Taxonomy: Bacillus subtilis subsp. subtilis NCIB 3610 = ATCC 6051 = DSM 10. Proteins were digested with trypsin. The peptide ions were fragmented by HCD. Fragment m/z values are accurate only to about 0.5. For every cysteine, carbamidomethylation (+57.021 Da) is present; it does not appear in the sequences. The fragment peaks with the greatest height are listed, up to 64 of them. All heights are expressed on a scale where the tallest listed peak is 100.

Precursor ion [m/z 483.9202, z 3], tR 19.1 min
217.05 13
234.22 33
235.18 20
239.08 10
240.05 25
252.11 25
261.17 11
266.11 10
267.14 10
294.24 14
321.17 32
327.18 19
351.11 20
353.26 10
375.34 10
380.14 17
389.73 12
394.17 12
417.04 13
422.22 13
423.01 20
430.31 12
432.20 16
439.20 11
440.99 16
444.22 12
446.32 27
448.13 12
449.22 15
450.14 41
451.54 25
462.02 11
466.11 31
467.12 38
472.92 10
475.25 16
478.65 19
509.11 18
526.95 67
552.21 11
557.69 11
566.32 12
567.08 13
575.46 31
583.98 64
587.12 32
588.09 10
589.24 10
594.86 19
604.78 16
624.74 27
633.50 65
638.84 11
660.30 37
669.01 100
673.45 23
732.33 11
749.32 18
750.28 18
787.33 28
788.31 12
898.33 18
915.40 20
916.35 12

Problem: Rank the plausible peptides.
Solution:
* LAVNHQSLHESSK (confidence 99%)

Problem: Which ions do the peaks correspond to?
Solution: 321.17 y(3), 450.14 y(4), 587.12 y(5), 294.24 y(5)^2, 787.33 y(7), 394.17 y(7)^2, 915.40 y(8), 526.95 y(9)^2, 583.98 y(10)^2, 633.50 y(11)^2, 669.01 y(12)^2, 750.28 b(7), 217.05 y(2)-NH3, 266.11 b(3)-H2O, 380.14 b(4)-H2O, 732.33 b(7)-H2O, 234.22 y(2) or y(6)^3, 432.20 b(8)^2 or y(4)-H2O, 588.09 y(5)+i, 788.31 y(7)+i, 916.35 y(8)+i

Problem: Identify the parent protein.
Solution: Uncharacterized protein YxbC (yxbC, P46327), residues 265 to 277.